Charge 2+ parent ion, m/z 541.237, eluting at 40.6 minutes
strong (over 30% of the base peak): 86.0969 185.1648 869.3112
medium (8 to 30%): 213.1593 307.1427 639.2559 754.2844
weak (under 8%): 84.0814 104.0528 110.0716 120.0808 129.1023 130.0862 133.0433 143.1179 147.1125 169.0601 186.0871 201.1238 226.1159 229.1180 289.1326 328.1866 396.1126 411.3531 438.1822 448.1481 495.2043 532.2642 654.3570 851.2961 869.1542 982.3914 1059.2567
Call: VIDN(deam)GSGMC(cam)K [99%]
Mods: deamidation on N4 and carbamidomethylation on C9
Explained intensity: 94%
Bonds covered: 8 of 9
Annotated peaks: 185.1648 a2, 86.0969 imm(L/I), 869.3112 y8, 213.1593 b2, 754.2844 y7, 307.1427 y2, 639.2559 y6, 129.1023 y1-H2O, 84.0814 imm(K-NH3), 438.1822 y3, 851.2961 y8-H2O, 289.1326 y2-H2O, 328.1866 b3, 147.1125 y1, 495.2043 y4, 982.3914 y9, 133.0433 imm(C(cam)), 229.1180 int ID, 104.0528 imm(M), 130.0862 y1-NH3, 201.1238 int ID-CO

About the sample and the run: Sample: Homo sapiens. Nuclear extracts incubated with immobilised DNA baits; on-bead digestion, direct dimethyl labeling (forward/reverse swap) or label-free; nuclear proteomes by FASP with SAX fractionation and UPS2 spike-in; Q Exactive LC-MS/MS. Method used for fragmentation: HCD.